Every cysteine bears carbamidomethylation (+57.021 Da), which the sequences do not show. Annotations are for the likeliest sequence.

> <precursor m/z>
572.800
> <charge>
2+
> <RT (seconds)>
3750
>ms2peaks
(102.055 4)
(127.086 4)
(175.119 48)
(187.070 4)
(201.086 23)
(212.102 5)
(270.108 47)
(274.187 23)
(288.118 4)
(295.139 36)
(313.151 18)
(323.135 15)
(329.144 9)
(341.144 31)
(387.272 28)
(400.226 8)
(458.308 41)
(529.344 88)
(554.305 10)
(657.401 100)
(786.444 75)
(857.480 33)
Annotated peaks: [(175.119, "y1"), (274.187, "y2"), (387.272, "y3"), (458.308, "y4"), (529.344, "y5"), (657.401, "y6"), (786.444, "y7"), (857.480, "y8"), (187.070, "b2"), (288.118, "b3"), (270.108, "b3-H2O"), (341.144, "b4-H2O"), (102.055, "a1"), (201.086, "internal AE"), (329.144, "internal AEQ")]
Call: EGTAEQAALVR (prob. 0.99)
Modified residues: none
Theoretical neutral mass: 1143.5884 Da
Matched intensity: 85%
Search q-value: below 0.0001
From protein: Octaprenyl diphosphate synthase (ispB, Q88Q11)
Organism: Pseudomonas putida
Measured neutral mass: 1143.585 Da

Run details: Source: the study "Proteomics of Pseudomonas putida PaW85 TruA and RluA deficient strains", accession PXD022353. Sample organism: Pseudomonas putida KT2440. Sample details: strain: PaW85 (KT2440 isogenic); material: whole cells; genotype: truA deletion; medium: M9 glucose + casamino acids; time: mid-log phase. Protein digestion was performed with trypsin. Measurements were performed with LTQ Orbitrap XL as the instrument.